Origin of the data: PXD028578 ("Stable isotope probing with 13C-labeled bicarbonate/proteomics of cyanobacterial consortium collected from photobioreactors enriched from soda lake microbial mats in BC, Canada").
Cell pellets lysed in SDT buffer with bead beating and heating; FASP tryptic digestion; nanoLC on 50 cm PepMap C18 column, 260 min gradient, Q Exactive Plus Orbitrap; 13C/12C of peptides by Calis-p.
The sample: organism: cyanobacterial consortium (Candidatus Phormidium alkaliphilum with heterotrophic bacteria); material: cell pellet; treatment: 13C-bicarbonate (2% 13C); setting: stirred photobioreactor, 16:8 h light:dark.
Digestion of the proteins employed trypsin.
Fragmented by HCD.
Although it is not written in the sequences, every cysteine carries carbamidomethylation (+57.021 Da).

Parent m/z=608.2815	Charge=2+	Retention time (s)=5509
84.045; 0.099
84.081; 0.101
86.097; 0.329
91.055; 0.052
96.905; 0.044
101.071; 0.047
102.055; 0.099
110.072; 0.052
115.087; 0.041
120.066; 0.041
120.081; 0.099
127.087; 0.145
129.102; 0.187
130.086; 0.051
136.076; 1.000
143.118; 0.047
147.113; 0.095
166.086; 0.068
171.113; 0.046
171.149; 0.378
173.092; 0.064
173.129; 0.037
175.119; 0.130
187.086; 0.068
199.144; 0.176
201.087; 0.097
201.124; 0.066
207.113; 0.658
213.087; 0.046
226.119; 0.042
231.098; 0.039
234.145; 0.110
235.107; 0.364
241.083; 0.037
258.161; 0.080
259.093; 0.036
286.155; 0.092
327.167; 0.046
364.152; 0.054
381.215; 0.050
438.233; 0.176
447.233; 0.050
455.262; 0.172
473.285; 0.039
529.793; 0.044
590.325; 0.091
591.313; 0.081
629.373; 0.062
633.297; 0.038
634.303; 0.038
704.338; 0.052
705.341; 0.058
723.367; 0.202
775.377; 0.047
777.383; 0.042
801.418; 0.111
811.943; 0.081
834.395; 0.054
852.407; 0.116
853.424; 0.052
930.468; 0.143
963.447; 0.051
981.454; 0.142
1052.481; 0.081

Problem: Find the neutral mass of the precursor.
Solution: With 1.00728 as the proton mass, (m/z − 1.00728) × 2 = 1214.548 Da.

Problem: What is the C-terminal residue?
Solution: Lysine, K.

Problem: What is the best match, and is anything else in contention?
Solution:
* YAEEN(+0.98)GLGFSK [0.95]

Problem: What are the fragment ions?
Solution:
imm(E-18): 84.045
imm(K-17): 84.081
imm(L/I): 86.097
imm(E): 102.055
imm(F): 120.081
y1-18: 129.102
y1-17: 130.086
imm(Y): 136.076
internal GL-28: 143.118
y1: 147.113
internal GL: 171.113
internal AE-28: 173.092
internal AE: 201.087
a2: 207.113
internal EE-28: 231.098
y2: 234.145
b2: 235.107
internal EE-18: 241.083
internal EE: 259.093
b3: 364.152
y3: 381.215
y4: 438.233
y6-18: 590.325
y6-17: 591.313
y7: 723.367
y8-18: 834.395
y8: 852.407
y9-18: 963.447
y9: 981.454
y10: 1052.481

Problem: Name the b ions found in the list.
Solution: b2 and b3.

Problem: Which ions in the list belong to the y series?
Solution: y1, y2, y3, y4, y7, y8, y9 and y10.

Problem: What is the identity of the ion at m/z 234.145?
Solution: Peak at m/z 234.145, assigned y2: the last 2 residues (SK), charge 1+.

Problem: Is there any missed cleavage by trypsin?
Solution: Count: 0.